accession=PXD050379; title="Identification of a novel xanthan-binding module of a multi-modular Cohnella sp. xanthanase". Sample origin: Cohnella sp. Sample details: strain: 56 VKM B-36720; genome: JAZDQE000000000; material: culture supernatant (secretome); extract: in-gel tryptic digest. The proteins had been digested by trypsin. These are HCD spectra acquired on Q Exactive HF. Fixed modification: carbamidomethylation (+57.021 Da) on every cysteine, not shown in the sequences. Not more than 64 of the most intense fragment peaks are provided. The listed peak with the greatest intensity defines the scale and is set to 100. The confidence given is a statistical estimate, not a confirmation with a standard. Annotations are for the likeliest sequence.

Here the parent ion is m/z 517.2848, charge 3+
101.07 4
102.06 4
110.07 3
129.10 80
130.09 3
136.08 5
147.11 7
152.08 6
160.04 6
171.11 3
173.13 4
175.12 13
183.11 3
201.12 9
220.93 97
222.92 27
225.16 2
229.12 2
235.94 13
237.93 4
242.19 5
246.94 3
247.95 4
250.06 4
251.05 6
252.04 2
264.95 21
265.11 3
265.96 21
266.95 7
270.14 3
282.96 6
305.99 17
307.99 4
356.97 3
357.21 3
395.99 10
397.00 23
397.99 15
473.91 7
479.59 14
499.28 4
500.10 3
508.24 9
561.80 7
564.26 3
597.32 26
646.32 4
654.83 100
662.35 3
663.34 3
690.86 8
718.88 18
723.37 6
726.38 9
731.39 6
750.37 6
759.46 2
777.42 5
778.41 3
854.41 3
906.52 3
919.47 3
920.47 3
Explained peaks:
m/z 175.12: y1 +R
m/z 561.80: y9^2
m/z 597.32: y10^2 +A
m/z 654.83: y11^2 +D
m/z 718.88: y12^2 +K
m/z 479.59: y12^3
m/z 242.19: b2 +LK
m/z 357.21: b3 +D
m/z 919.47: y7-NH3
m/z 646.32: y11-NH3^2
m/z 225.16: b2-NH3
m/z 102.06: E immonium
m/z 920.47: y7-NH3 13C
Best candidate: LKDASVSRFEIER - 90%
Modifications: none
Elemental formula: C67H112N20O22
Monoisotopic mass: 1548.8260 Da
Intensity explained: 28%
Bonds covered: 5 of 12
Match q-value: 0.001
From protein: Small ribosomal subunit protein uS3 (rpsC, A0ABT6T9Z9)
Protein positions: 46-58
Residues whose order the peaks leave open: S5-E12